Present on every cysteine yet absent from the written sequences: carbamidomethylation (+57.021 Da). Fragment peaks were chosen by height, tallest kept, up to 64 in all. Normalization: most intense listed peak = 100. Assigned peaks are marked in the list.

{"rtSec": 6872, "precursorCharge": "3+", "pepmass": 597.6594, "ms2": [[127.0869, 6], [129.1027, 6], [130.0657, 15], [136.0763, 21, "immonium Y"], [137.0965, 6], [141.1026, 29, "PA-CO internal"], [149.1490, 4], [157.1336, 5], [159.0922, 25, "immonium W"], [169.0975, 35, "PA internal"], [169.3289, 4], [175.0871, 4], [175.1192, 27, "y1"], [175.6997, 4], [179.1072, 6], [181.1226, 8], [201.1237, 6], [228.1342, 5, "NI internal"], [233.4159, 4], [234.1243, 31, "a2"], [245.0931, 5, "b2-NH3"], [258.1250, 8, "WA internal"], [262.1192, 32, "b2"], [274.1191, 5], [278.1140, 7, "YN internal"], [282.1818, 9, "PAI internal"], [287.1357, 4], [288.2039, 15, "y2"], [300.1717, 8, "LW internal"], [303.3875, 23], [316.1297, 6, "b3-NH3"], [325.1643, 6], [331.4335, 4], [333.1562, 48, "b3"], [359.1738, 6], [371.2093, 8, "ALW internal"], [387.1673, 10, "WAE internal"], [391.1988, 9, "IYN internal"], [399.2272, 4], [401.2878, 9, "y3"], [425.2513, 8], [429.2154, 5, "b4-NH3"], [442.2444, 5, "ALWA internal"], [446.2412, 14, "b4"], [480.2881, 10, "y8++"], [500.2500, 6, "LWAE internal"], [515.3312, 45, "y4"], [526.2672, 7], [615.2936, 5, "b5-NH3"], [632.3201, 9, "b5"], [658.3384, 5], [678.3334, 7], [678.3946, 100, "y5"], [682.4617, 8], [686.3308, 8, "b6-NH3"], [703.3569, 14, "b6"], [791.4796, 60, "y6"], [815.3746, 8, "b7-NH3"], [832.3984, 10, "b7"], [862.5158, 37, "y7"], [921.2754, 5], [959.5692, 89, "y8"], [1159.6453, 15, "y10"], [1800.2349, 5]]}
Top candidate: NFALWAEPAIYNIIR
P(correct): 0.99
Could also be: nothing close
PTMs: none
Elemental formula: C86H127N21O21
Calculated monoisotopic mass: 1789.9515 Da
Error: +2.7 ppm
Bonds covered: 13 of 14
Neutral mass: 1789.956 Da
Order taken from the database: N1-F2

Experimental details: Sample from Methanococcus maripaludis. Conditions of this sample: strain: JJ (DSM 2067); genome: CP026606; material: cells; medium: McSe medium. Enzymatic digestion was performed using trypsin. Fragmentation was carried out by HCD, with Q Exactive as the instrument.